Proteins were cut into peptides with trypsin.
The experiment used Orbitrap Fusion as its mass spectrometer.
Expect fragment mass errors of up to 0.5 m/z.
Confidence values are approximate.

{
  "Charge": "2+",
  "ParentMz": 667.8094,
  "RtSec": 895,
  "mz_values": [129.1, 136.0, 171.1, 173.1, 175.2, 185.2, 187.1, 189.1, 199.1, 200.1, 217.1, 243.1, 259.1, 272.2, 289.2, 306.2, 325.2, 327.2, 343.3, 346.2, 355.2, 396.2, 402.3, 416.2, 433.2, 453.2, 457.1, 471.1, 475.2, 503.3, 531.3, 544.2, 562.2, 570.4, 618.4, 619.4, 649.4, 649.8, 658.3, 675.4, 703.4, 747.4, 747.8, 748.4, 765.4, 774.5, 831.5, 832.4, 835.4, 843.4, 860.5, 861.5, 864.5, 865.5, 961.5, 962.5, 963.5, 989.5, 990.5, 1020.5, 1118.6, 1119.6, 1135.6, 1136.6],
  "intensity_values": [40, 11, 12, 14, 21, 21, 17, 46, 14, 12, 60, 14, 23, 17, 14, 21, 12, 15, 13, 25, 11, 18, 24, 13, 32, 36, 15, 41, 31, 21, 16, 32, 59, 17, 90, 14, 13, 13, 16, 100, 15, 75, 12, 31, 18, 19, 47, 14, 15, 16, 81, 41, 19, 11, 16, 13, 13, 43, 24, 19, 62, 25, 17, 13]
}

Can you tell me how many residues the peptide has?
11 residues.

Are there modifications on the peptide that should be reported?
No, nothing to report.

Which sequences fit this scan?
SEEELESEINR [confident]

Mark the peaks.
* 175.2 = y1+
* 189.1 = a2+
* 199.1 = b2-H2O+
* 217.1 = b2+
* 272.2 = y2-NH3+
* 289.2 = y2+
* 346.2 = b3+
* 402.3 = y3+
* 457.1 = b4-H2O+
* 475.2 = b4+
* 531.3 = y4+
* 618.4 = y5+
* 619.4 = y5+ isotope
* 747.4 = y6+
* 860.5 = y7+
* 861.5 = y7+ isotope
* 989.5 = y8+
* 990.5 = y8+ isotope
* 1118.6 = y9+
* 1119.6 = y9+ isotope

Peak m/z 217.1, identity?
m/z 217.1 corresponds to b2+, i.e. the first 2 residues (SE), charge 1+.